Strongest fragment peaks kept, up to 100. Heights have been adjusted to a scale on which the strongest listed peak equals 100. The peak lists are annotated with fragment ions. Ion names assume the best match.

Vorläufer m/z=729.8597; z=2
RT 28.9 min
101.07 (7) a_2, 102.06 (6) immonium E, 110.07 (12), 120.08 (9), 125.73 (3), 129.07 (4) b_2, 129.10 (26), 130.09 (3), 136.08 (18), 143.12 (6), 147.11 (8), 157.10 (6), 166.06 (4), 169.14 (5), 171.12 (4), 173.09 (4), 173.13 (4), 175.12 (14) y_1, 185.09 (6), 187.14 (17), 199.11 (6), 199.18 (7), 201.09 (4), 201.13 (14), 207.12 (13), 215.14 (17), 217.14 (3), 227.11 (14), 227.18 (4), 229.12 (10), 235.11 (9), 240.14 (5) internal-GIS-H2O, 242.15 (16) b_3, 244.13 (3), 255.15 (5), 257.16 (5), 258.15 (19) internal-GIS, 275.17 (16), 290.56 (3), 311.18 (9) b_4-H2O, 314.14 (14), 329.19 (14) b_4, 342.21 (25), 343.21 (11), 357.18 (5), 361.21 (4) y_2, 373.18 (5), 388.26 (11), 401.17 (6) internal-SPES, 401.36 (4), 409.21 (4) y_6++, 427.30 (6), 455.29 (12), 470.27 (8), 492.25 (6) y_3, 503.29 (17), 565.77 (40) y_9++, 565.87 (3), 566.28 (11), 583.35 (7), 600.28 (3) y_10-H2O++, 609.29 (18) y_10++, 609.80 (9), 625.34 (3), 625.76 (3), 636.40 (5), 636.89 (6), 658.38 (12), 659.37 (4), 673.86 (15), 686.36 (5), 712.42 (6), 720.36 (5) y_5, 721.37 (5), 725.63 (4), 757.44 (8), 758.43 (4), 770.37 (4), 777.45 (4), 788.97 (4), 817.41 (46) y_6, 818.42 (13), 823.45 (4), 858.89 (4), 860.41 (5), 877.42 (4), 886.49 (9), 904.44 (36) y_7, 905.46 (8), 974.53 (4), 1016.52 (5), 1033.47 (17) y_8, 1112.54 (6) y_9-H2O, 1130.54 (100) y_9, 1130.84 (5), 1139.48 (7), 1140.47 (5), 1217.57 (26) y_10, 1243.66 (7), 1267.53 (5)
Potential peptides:
1. AGISPESPVEMWR, near certain, 99%
Modified residues: none | Bonds covered: 10 of 12 | Precursor neutral mass: 1457.705 Da

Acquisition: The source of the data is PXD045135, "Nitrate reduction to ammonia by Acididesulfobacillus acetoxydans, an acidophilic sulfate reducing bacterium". The analysed material came from Acididesulfobacillus acetoxydans. Experimental condition: strain: DSM 29876; material: cells; medium: anoxic basal medium with glycerol and yeast extract; time: mid-exponential phase; treatment: nitrate as electron acceptor (20 mM nitrate). Proteolysis: trypsin. Mass spectrometer: Orbitrap Exploris 480. Fragmentation method: HCD.